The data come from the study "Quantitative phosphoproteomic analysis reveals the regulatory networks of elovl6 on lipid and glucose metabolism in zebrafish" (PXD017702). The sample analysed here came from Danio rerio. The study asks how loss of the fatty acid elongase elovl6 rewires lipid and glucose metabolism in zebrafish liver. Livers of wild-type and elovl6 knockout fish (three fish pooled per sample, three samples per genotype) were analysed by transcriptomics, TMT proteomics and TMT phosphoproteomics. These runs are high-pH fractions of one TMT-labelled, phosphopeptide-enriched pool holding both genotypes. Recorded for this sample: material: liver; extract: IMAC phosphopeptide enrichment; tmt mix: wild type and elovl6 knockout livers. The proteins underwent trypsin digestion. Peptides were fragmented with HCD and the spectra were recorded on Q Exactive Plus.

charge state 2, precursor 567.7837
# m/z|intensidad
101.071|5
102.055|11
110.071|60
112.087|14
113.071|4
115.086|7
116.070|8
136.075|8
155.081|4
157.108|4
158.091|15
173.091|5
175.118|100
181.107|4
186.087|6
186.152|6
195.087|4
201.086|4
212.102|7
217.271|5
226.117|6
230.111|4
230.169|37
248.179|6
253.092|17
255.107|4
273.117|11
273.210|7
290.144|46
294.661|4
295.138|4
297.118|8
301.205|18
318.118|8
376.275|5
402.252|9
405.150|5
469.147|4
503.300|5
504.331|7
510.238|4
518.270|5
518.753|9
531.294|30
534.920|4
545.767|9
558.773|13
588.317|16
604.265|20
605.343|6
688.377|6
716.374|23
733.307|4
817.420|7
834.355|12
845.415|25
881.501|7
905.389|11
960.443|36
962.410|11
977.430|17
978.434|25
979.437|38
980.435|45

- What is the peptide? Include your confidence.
  [TMT6plex]-ATEGQEDR
Confidence in the match: confident, 99%

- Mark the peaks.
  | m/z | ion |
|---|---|
| 101.07 | immonium Q |
| 102.06 | immonium E |
| 112.09 | immonium R-NH3 |
| 157.11 | y1-H2O+ |
| 158.09 | y1-NH3+ |
| 175.12 | y1+ |
| 186.09 | internal-GQ |
| 230.17 | whole tag |
| 273.12 | y2-NH3+ |
| 273.21 | a1+ |
| 290.14 | y2+ |
| 301.21 | b1+ |
| 402.25 | b2+ |
| 503.30 | a3+ |
| 531.29 | b3+ |
| 558.77 | prec-H2O++ |
| 588.32 | b4+ |
| 604.27 | y5+ |
| 688.38 | a5+ |
| 716.37 | b5+ |
| 733.31 | y6+ |
| 817.42 | a6+ |
| 834.36 | y7+ |
| 845.42 | b6+ |
| 960.44 | b7+ |